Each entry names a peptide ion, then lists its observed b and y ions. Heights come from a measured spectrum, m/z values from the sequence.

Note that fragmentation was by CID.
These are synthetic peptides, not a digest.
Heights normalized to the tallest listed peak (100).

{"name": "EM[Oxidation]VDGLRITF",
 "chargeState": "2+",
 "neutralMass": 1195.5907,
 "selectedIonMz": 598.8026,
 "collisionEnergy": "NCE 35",
 "mz_values": [267.134, 277.085, 353.716, 376.154, 380.218, 409.197, 411.229, 460.764, 465.739, 491.181, 516.263, 534.281, 536.319, 649.403, 661.286, 706.425, 817.387, 821.452, 920.520, 930.471, 1031.519],
 "intensity_values": [39, 12, 1, 9, 12, 2, 2, 6, 10, 5, 79, 4, 100, 14, 9, 48, 10, 66, 43, 19, 10],
 "annotation": ["y2", "b2", "y6++", "b3", "y3", "b7++", "y7++", "y8++", "b8++", "b4", "b9++", "y9++", "y4", "y5", "b6", "y6", "b7", "y7", "y8", "b8", "b9"]}

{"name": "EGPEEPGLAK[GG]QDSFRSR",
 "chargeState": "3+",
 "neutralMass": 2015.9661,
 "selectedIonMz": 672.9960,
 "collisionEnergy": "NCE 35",
 "mz_values": [326.680, 448.223, 542.209, 569.292, 604.810, 661.352, 689.863, 738.389, 802.911, 867.432, 915.958],
 "intensity_values": [2, 1, 2, 3, 4, 14, 3, 100, 15, 2, 2],
 "annotation": ["y5++", "y7++", "b5", "y8++", "y9++", "y10++", "y11++", "y12++", "y13++", "y14++", "y15++"]}

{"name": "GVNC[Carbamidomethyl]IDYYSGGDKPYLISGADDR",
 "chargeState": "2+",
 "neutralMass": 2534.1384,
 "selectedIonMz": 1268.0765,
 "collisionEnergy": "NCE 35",
 "mz_values": [405.173, 431.171, 476.210, 533.231, 544.255, 620.263, 659.282, 715.306, 732.360, 733.348, 775.876, 822.345, 845.364, 846.432, 857.408, 938.939, 985.408, 996.453, 1009.495, 1052.995, 1072.440, 1106.548, 1129.462, 1133.010, 1186.483, 1190.031, 1234.643, 1239.566, 1301.510, 1349.670, 1406.691, 1429.605, 1463.713, 1526.658, 1550.745, 1689.721, 1713.808, 1802.805, 1876.871, 1915.890, 1991.898],
 "intensity_values": [2, 1, 2, 5, 2, 28, 4, 2, 1, 17, 1, 7, 1, 15, 2, 38, 7, 11, 6, 6, 4, 100, 3, 10, 2, 15, 70, 2, 9, 5, 9, 9, 20, 2, 34, 3, 17, 6, 18, 12, 8],
 "annotation": ["y3", "b4", "y4", "y5", "b5", "y6", "b6", "b13++", "y14++", "y7", "y15++", "b7", "b15++", "y8", "y16++", "y17++", "b8", "y18++", "y9", "y19++", "b9", "y10", "b10", "y20++", "b11", "y21++", "y11", "y22++", "b12", "y12", "y13", "b13", "y14", "b14", "y15", "b15", "y16", "b16", "y17", "b17", "y18"]}

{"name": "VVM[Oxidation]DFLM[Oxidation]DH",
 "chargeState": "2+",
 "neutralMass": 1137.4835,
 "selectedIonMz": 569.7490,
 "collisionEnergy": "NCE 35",
 "mz_values": [199.144, 271.104, 346.180, 418.139, 461.206, 470.681, 520.215, 531.223, 608.275, 678.292, 721.359, 793.319, 868.394, 940.354, 983.421, 1039.422],
 "intensity_values": [14, 3, 15, 18, 30, 100, 32, 29, 13, 17, 12, 54, 3, 100, 4, 2],
 "annotation": ["b2", "y2", "b3", "y3", "b4", "y7++", "y8++", "y4", "b5", "y5", "b6", "y6", "b7", "y7", "b8", "y8"]}

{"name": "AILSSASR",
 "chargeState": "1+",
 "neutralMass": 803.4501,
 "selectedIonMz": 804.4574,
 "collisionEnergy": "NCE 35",
 "mz_values": [262.151, 298.213, 333.188, 385.245, 420.220, 472.277, 507.252, 543.314, 620.336, 630.346, 733.420],
 "intensity_values": [13, 55, 57, 74, 66, 78, 100, 57, 72, 36, 14],
 "annotation": ["y2", "b3", "y3", "b4", "y4", "b5", "y5", "b6", "y6", "b7", "y7"]}

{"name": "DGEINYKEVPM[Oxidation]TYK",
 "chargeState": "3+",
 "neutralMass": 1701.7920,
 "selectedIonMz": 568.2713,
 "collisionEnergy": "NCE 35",
 "mz_values": [173.056, 302.098, 328.160, 377.694, 411.224, 415.182, 475.217, 506.263, 524.751, 529.225, 558.259, 587.794, 644.816, 655.312, 692.289, 701.358, 754.380, 765.879, 794.390, 883.423, 949.426, 1048.495],
 "intensity_values": [2, 13, 25, 4, 2, 5, 8, 6, 43, 2, 2, 9, 24, 100, 5, 82, 4, 28, 4, 4, 16, 5],
 "annotation": ["b2", "b3", "y5++", "y6++", "y3", "b4", "b8++", "y8++", "b9++", "b5", "y4", "y9++", "y10++", "y5", "b6", "y11++", "y6", "y12++", "y13++", "y7", "b8", "b9"]}

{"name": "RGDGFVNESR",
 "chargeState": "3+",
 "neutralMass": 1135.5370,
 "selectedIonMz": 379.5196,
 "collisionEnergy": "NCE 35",
 "mz_values": [175.119, 214.130, 253.122, 262.151, 267.127, 302.656, 316.661, 329.157, 373.683, 386.178, 391.194, 438.204, 462.215, 481.720, 490.725, 505.237, 533.247, 604.305, 632.315, 746.358],
 "intensity_values": [3, 3, 53, 16, 11, 37, 76, 2, 17, 10, 14, 14, 2, 13, 3, 100, 99, 6, 24, 1],
 "annotation": ["y1", "b2", "y4++", "y2", "b5++", "y5++", "b6++", "b3", "b7++", "b4", "y3", "b8++", "y8++", "b9++", "y9++", "y4", "b5", "y5", "b6", "b7"]}